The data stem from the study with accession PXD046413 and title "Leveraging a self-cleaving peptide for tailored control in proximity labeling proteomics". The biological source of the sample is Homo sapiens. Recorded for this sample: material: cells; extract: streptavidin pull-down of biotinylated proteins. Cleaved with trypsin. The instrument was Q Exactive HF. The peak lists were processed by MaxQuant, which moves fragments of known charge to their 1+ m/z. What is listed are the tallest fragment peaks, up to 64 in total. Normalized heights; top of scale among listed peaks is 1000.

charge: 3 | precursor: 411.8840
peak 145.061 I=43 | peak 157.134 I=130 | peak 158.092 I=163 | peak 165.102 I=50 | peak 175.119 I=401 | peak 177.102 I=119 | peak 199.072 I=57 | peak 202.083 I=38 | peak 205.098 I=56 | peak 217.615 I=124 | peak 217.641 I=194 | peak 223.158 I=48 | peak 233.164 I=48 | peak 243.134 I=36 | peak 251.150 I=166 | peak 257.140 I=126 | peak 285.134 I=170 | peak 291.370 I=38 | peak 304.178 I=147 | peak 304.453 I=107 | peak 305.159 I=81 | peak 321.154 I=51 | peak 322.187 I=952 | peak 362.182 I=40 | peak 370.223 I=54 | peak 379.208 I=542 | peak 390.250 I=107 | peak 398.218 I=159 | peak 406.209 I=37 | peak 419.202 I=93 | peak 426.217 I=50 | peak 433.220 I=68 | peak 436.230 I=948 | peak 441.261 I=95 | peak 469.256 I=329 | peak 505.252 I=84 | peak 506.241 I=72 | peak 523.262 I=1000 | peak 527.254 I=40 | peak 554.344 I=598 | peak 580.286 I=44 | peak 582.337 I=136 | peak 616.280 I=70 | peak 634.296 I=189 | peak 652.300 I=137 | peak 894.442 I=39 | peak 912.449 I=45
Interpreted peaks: 175.119: y1 +R, 379.208: y3 +GF, 436.230: y4 +G, 523.262: y5 +S, 652.300: y6 +E, 322.187: b3 +ALH, 469.256: b4 +F, 582.337: b5 +L, 912.449: b9, 158.092: y1-NH3, 305.159: y2-NH3, 362.182: y3-NH3, 419.202: y4-NH3, 505.252: y5-H2O, 506.241: y5-NH3, 634.296: y6-H2O, 304.178: b3-H2O, 894.442: b9-H2O, 157.134: a2, 441.261: a4, 554.344: a5, 406.209: p-NH3+++, 145.061: SG internal, 177.102: GF-CO internal, 202.083: SGG internal, 205.098: GF internal, 243.134: LE internal, 251.150: LH internal, 257.140: HF-CO internal, 285.134: HF internal, 398.218: LHF internal
ID: ALHFLESGGFR
Confidence: near certain, 99%
Alternatives: n/a
PTMs: none
Chemical formula: C57H84N16O15
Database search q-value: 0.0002
Protein match: Pyrroline-5-carboxylate reductase 2 (PYCR2, Q96C36)
Specificity: one end was not made by the enzyme